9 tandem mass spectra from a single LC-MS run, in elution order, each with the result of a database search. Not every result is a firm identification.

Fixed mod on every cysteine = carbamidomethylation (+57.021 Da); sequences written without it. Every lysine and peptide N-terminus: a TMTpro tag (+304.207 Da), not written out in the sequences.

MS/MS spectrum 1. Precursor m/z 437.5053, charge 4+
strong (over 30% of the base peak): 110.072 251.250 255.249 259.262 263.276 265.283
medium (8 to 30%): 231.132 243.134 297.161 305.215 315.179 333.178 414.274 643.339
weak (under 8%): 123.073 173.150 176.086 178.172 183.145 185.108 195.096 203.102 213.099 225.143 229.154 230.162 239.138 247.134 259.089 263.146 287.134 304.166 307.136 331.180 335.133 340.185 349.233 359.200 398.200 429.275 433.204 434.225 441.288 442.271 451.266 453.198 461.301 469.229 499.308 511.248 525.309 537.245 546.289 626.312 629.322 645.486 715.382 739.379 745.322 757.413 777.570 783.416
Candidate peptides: {"HTEKPLEER": "confident"}
PTMs: only the fixed ones; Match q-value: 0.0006; Stretches of unproven order: T2-K4, E8-R9
Fragment ions: Imm-H at 110.072, y2-NH3 at 287.134, y2 at 304.166, tag ion at 305.215, internal PLE at 340.185, a1 at 414.274, y3 at 433.204, b1 at 442.271, internal PLEE at 469.229, b2-H2O at 525.309, y4 at 546.289, y5-NH3 at 626.312, y5 at 643.339

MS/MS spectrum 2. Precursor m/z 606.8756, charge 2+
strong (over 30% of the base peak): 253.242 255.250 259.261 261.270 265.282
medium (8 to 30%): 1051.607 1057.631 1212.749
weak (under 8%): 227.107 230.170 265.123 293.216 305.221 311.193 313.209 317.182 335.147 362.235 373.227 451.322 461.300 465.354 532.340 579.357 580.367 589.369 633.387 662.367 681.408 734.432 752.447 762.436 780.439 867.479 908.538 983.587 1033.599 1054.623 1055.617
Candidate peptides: {"GVAPVRGPR": "fairly confident"}
PTMs: only the fixed ones; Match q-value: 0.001; Stretches of unproven order: P4-R9
Fragment ions: b1 at 362.235, b2 at 461.300, b3 at 532.340, y6 at 681.408, y7 at 752.447

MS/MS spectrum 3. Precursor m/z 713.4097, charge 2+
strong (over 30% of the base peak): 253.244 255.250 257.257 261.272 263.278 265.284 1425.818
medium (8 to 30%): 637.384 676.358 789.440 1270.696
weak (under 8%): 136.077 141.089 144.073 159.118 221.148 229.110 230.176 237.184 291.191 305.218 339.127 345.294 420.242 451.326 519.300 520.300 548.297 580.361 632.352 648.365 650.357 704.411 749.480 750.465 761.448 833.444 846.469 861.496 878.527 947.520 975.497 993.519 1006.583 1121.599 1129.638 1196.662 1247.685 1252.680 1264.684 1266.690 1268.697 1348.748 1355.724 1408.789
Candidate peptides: {"DQQIGEK": "fairly confident"}
PTMs: only the fixed ones; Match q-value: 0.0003; Stretches of unproven order: none
Fragment ions: b1 at 420.242, y1 at 451.326, a2 at 520.300, b2 at 548.297, y2 at 580.361, y3 at 637.384, a3 at 648.365, b3 at 676.358, precursor-H2O 2+ at 704.411, y4 at 750.465, a4 at 761.448, b4 at 789.440, b5 at 846.469, y5-NH3 at 861.496, y5 at 878.527, b6 at 975.497, y6 at 1006.583, precursor at 1425.818

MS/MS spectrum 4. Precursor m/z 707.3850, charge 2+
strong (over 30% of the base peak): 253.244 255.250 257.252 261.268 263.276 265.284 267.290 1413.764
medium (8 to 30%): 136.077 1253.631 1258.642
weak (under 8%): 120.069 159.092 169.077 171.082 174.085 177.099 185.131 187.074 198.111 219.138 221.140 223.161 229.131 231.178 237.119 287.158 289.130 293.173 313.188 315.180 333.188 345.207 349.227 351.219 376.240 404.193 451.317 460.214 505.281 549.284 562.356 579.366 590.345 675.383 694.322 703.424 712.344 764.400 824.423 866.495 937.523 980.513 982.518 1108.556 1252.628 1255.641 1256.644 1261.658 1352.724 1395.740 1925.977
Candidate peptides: {"EGVLYAGSGTR": "fairly confident"}
PTMs: only the fixed ones; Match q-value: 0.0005; Stretches of unproven order: G2-V3, G7-S8, G9-R11
Fragment ions: Imm-Y at 136.077, y3-H2O at 315.180, y3 at 333.188, y5-NH3 at 460.214, a3 at 562.356, b3 at 590.345, y7-NH3 at 694.322, b4 at 703.424, y8 at 824.423, b5 at 866.495, b6 at 937.523, y10 at 980.513, precursor at 1413.764

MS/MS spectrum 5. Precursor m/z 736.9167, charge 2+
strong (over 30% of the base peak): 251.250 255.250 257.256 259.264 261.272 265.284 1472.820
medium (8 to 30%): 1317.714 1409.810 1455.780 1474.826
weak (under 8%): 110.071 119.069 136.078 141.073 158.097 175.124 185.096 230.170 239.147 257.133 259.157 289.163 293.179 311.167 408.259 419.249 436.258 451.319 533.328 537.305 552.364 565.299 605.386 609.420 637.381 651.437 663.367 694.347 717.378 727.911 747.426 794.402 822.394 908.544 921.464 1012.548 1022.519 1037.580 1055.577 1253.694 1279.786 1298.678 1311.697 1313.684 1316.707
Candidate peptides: {"MEEQVTK": "fairly confident"}
PTMs: only the fixed ones; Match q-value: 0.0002; Stretches of unproven order: none
Fragment ions: a1 at 408.259, b1 at 436.258, y1 at 451.319, a2 at 537.305, y2 at 552.364, b2 at 565.299, y3 at 651.437, b3 at 694.347, precursor-H2O 2+ at 727.911, a4 at 794.402, b4 at 822.394, y5 at 908.544, b5 at 921.464, b6 at 1022.519, y6 at 1037.580, precursor at 1472.820

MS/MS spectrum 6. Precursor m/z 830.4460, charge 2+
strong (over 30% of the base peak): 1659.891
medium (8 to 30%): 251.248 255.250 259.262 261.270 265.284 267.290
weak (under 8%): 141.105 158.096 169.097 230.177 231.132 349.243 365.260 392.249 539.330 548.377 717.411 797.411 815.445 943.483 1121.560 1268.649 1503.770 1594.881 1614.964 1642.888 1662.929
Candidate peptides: {"SPIDSTSEPPAVR": "fairly confident"}
PTMs: only the fixed ones; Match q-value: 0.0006; Stretches of unproven order: P2-D4, S5-E8, P9-R13
Fragment ions: b1 at 392.249, y5 at 539.330, b4 at 717.411, y9 at 943.483, b8 at 1121.560, y12 at 1268.649, precursor at 1659.891

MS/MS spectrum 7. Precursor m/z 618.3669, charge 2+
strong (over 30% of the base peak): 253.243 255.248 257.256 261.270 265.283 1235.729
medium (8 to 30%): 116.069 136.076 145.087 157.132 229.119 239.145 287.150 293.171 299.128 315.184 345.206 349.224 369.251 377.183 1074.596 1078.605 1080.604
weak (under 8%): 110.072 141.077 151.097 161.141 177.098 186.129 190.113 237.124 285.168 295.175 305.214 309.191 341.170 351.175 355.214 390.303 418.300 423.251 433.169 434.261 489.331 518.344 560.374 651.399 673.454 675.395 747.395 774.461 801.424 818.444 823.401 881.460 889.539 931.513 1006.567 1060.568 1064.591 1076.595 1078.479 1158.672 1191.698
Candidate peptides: {"LAAISEATR": "fairly confident"}
PTMs: only the fixed ones; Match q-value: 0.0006; Stretches of unproven order: S5-E6, A7-R9
Fragment ions: tag ion at 305.214, a1 at 390.303, b1 at 418.300, b2 at 489.331, b3 at 560.374, b4 at 673.454, y7 at 747.395, y8-NH3 at 801.424, y8 at 818.444, b6 at 889.539, precursor at 1235.729

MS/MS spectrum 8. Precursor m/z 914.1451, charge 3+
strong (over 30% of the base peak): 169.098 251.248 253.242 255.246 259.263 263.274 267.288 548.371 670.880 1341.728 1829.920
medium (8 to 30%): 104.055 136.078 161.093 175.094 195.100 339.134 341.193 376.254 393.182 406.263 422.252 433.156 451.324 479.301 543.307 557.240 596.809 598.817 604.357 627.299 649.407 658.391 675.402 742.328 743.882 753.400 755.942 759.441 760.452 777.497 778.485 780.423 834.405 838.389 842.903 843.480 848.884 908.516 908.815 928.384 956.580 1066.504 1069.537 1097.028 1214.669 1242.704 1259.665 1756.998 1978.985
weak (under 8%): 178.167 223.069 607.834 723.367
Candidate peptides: {"TPTAPALEESDSTDIMQTPK": "fairly confident"}
PTMs: only the fixed ones; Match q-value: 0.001; Stretches of unproven order: P2-T3, P5-A6, S10-I15, M16-T18
Fragment ions: Imm-M at 104.055, b1 at 406.263, y1 at 451.324, y2 at 548.371, b3 at 604.357, b4 at 675.402, y4-NH3 at 760.452, b6 at 843.480, y5 at 908.516, b7 at 956.580, b9 at 1214.669

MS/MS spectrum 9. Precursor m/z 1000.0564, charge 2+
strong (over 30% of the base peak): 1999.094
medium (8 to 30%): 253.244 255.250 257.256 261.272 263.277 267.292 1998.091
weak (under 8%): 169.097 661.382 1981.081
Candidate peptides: {"DLQPAFSADDIAK": "tentative"}
Fragment ions: b3 at 661.382, precursor at 1999.094

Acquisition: Species sampled: Cricetulus griseus. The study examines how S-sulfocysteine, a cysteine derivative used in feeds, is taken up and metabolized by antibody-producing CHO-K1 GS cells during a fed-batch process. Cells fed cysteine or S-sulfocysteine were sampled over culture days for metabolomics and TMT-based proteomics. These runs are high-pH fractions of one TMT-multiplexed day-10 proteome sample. Experimental condition: run type: fraction series; strain: CHO-K1 GS; material: cells; extract: tryptic peptides, high pH reversed-phase fraction; fraction: fraction 2. Cleaved with trypsin. Instrument | timsTOF Pro.